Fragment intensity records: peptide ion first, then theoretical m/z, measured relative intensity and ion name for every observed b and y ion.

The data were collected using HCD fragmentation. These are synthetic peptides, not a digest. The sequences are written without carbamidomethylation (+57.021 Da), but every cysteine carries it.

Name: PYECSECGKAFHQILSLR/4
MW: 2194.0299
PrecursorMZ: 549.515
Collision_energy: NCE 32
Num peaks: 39
175.1190 160 y(1)
244.6632 20 y(4)²⁺
261.1234 300 b(2)
288.2030 80 y(2)
365.2345 20 y(6)²⁺
375.2350 370 y(3)
390.1660 160 b(3)
433.7640 140 y(7)²⁺
477.2626 130 y(12)³⁺
488.3191 999 y(4)
489.5324 60 b(12)³⁺
507.2982 70 y(8)²⁺
532.2186 260 b(13)³⁺
542.8167 160 y(9)²⁺
549.2875 230 y(14)³⁺
550.1966 60 b(4)
569.9133 40 b(14)³⁺
591.7313 70 b(10)²⁺
601.4032 729 y(5)
602.6310 380 y(15)³⁺
606.8642 120 y(10)²⁺
635.3749 340 y(11)²⁺
637.2286 90 b(5)
645.6452 310 y(16)³⁺
665.2656 70 b(11)²⁺
699.9997 310 y(17)³⁺
715.3903 509 y(12)²⁺
729.4617 559 y(6)
733.7950 460 b(12)²⁺
766.2712 70 b(6)
779.9116 180 y(13)²⁺
797.8243 70 b(13)²⁺
823.4276 470 y(14)²⁺
854.3663 30 b(14)²⁺
866.5207 180 y(7)
903.4429 440 y(15)²⁺
967.9642 70 y(16)²⁺
1013.5891 90 y(8)
1084.6262 160 y(9)

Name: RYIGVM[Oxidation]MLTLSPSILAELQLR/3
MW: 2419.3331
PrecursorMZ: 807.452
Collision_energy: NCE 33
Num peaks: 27
175.1190 247 y(1)
217.1315 79 b(3)²⁺
288.2030 79 y(2)
368.6942 135 b(6)²⁺
416.2616 90 y(3)
433.2558 90 b(3)
434.2144 180 b(7)²⁺
490.7564 45 b(8)²⁺
529.3456 191 y(4)
541.2803 270 b(9)²⁺
570.3428 157 y(10)²⁺
589.3456 225 b(5)
641.3383 112 b(11)²⁺
658.3882 281 y(5)
729.4254 674 y(6)
736.3810 213 b(6)
842.5094 584 y(7)
867.4216 348 b(7)
955.5935 146 y(8)
980.5056 180 b(8)
1042.6255 157 y(9)
1081.5533 213 b(9)
1139.6783 999 y(10)
1194.6373 135 b(10)
1226.7103 449 y(11)
1281.6694 202 b(11)
1339.7944 112 y(12)

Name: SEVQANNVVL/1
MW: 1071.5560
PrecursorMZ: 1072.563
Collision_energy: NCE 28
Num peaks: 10
217.0819 100 b(2)
316.1503 110 b(3)
444.2089 180 b(4)
515.2460 280 b(5)
558.3246 20 y(5)
629.2889 130 b(6)
743.3318 390 b(7)
757.4203 40 y(7)
842.4003 999 b(8)
941.4687 240 b(9)

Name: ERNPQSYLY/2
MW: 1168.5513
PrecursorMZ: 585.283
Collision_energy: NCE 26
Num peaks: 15
182.0812 430 y(1)
286.1510 30 b(2)
295.1652 360 y(2)
313.1562 20 b(5)²⁺
356.6723 80 b(6)²⁺
400.1939 50 b(3)
438.2039 270 b(7)²⁺
458.2286 30 y(3)
494.7460 210 b(8)²⁺
545.2606 20 y(4)
625.3052 190 b(5)
712.3373 230 b(6)
770.3719 20 y(6)
875.4006 999 b(7)
988.4847 549 b(8)

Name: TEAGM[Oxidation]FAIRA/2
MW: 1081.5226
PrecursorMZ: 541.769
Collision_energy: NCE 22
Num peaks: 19
231.0975 749 b(2)
246.1561 190 y(2)
302.1347 170 b(3)
359.1561 30 b(4)
359.2401 80 y(3)
362.6942 20 y(6)²⁺
391.2049 10 y(7)²⁺
426.7234 230 y(8)²⁺
430.2773 110 y(4)
491.2448 60 y(9)²⁺
497.2448 220 b(9)²⁺
506.1915 60 b(5)
577.3456 170 y(5)
653.2599 30 b(6)
724.3810 50 y(6)
781.4025 320 y(7)
837.3811 70 b(8)
852.4396 999 y(8)
981.4822 10 y(9)

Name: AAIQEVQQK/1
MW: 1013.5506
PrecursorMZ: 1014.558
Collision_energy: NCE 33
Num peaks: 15
143.0815 20 b(2)
147.1128 60 y(1)
256.1656 210 b(3)
275.1714 200 y(2)
384.2242 310 b(4)
403.2299 440 y(3)
502.2984 669 y(4)
513.2667 999 b(5)
612.3351 519 b(6)
631.3409 370 y(5)
740.3937 210 b(7)
759.3995 210 y(6)
868.4523 70 b(8)
872.4836 150 y(7)
943.5208 40 y(8)

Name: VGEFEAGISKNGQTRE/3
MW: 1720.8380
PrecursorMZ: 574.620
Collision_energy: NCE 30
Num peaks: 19
157.0972 200 b(2)
286.1397 140 b(3)
416.7172 20 y(7)²⁺
433.2082 30 b(4)
460.2332 80 y(8)²⁺
516.7753 30 y(9)²⁺
545.2860 220 y(10)²⁺
580.8046 350 y(11)²⁺
645.3259 300 y(12)²⁺
704.3322 240 y(6)
718.8600 490 y(13)²⁺
783.3813 290 y(14)²⁺
803.3934 80 b(8)
811.8921 999 y(15)²⁺
832.4272 50 y(7)
919.4592 130 y(8)
1032.5432 20 y(9)
1089.5647 40 y(10)
1160.6018 20 y(11)

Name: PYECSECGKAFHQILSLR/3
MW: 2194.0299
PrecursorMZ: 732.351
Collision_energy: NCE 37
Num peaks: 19
175.1190 629 y(1)
261.1234 629 b(2)
288.2030 110 y(2)
375.2350 270 y(3)
390.1660 160 b(3)
433.7640 150 y(7)²⁺
488.3191 440 y(4)
601.4032 450 y(5)
715.3903 310 y(12)²⁺
729.4617 689 y(6)
823.4276 270 y(14)²⁺
866.5207 689 y(7)
903.4429 310 y(15)²⁺
967.9642 130 y(16)²⁺
1013.5891 589 y(8)
1049.4958 290 y(17)²⁺
1084.6262 999 y(9)
1269.7427 270 y(11)
1429.7733 120 y(12)

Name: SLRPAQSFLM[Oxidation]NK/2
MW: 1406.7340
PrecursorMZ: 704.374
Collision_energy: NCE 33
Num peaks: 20
147.1128 305 y(1)
201.1234 111 b(2)
261.1557 666 y(2)
357.2245 527 b(3)
370.7061 139 b(7)²⁺
408.1911 333 y(3)
444.2403 83 b(8)²⁺
500.7823 166 b(9)²⁺
521.2752 139 y(4)
525.3143 111 b(5)
526.2657 28 y(9)²⁺
574.3000 55 b(10)²⁺
653.3729 305 b(6)
740.4050 389 b(7)
755.3756 55 y(6)
887.4734 999 b(8)
1000.5574 971 b(9)
1051.5240 222 y(9)
1147.5929 278 b(10)
1261.6357 83 b(11)

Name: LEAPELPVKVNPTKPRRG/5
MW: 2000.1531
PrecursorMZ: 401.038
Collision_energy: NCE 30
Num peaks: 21
243.1339 220 b(2)
271.1681 30 y(7)³⁺
314.1711 170 b(3)
357.7221 30 y(6)²⁺
384.9035 110 y(10)³⁺
406.2485 210 y(7)²⁺
411.2238 90 b(4)
417.9263 70 y(11)³⁺
450.2773 749 y(12)³⁺
463.2700 230 y(8)²⁺
485.2943 20 y(4)
487.9719 50 y(13)³⁺
512.8041 480 y(9)²⁺
540.2664 170 b(5)
563.3370 30 y(15)³⁺
576.8516 999 y(10)²⁺
626.3859 430 y(11)²⁺
674.9122 90 y(12)²⁺
731.4543 10 y(13)²⁺
811.4897 30 y(7)
925.5327 10 y(8)

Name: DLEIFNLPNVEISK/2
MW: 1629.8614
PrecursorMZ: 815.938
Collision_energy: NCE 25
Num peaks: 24
147.1128 20 y(1)
229.1183 240 b(2)
234.1448 170 y(2)
347.2289 80 y(3)
358.1609 859 b(3)
471.2449 370 b(4)
476.2715 120 y(4)
575.3399 20 y(5)
580.8192 30 y(10)²⁺
618.3134 130 b(5)
637.3611 50 y(11)²⁺
689.3828 20 y(6)
701.8824 50 y(12)²⁺
732.3563 110 b(6)
786.4356 999 y(7)
845.4404 290 b(7)
899.5197 230 y(8)
1013.5626 400 y(9)
1155.6045 30 b(10)
1160.6310 549 y(10)
1273.7151 110 y(11)
1284.6471 10 b(11)
1397.7311 10 b(12)
1402.7577 20 y(12)

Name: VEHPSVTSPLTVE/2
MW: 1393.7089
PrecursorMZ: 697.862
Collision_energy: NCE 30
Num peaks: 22
148.0604 460 y(1)
229.1183 60 b(2)
247.1288 999 y(2)
348.1765 210 y(3)
366.1772 400 b(3)
463.2299 20 b(4)
467.7351 240 b(9)²⁺
524.2771 120 b(10)²⁺
550.2620 50 b(5)
558.3134 230 y(5)
574.8010 360 b(11)²⁺
624.3351 30 b(12)²⁺
645.3454 20 y(6)
649.3304 210 b(6)
750.3781 170 b(7)
837.4101 669 b(8)
932.4935 10 y(9)
934.4629 20 b(9)
1029.5463 20 y(10)
1047.5470 440 b(10)
1148.5946 270 b(11)
1247.6631 30 b(12)

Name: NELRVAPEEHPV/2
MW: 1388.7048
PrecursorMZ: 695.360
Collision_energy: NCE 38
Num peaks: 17
215.1390 999 y(2)
244.0928 70 b(2)
352.1979 40 y(3)
357.1768 20 b(3)
390.7218 10 b(7)²⁺
455.2431 10 b(8)²⁺
513.2780 50 b(4)
519.7643 10 b(9)²⁺
573.8170 20 y(10)²⁺
588.2938 130 b(10)²⁺
612.3464 30 b(5)
683.3835 140 b(6)
707.3359 20 y(6)
780.4363 10 b(7)
909.4789 260 b(8)
1038.5215 669 b(9)
1175.5803 210 b(10)